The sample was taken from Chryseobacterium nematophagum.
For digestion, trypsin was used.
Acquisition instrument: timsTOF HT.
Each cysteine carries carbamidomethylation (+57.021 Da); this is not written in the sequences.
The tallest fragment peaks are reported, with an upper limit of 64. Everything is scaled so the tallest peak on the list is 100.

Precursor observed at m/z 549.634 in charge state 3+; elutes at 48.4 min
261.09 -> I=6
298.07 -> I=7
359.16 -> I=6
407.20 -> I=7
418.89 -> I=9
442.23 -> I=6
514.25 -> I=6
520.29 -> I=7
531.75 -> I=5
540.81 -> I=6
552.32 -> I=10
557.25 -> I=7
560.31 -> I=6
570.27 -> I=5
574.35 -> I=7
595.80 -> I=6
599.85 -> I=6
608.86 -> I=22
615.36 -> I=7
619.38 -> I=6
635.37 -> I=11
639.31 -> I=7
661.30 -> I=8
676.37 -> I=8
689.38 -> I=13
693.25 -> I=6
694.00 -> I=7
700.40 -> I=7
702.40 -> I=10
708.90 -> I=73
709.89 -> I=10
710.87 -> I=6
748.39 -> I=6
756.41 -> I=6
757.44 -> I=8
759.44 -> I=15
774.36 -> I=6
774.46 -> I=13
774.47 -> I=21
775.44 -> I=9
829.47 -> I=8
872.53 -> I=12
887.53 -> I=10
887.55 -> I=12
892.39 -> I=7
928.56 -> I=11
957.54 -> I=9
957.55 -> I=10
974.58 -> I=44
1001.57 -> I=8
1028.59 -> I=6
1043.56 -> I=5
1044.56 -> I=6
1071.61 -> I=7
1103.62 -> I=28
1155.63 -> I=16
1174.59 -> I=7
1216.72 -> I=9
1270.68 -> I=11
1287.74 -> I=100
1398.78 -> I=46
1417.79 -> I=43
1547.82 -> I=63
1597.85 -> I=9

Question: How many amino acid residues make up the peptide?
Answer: It has 14 residues.

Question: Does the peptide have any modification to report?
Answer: No, there is none to report.

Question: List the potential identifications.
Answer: VMEALESIRPFLNK
Certainty: 0.99

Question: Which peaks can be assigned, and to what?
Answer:
internal ME	261.09
y9++	552.32
y10-H2O++	599.85
y10++	608.86
y11-H2O++	635.37
y12++	708.90
y6-NH3	757.44
y6	774.47
y7	887.55
y8-NH3	957.55
y8	974.58
y9	1103.62
y10	1216.72
y11	1287.74
y12-H2O	1398.78
y13	1547.82

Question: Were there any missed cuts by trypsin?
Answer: No.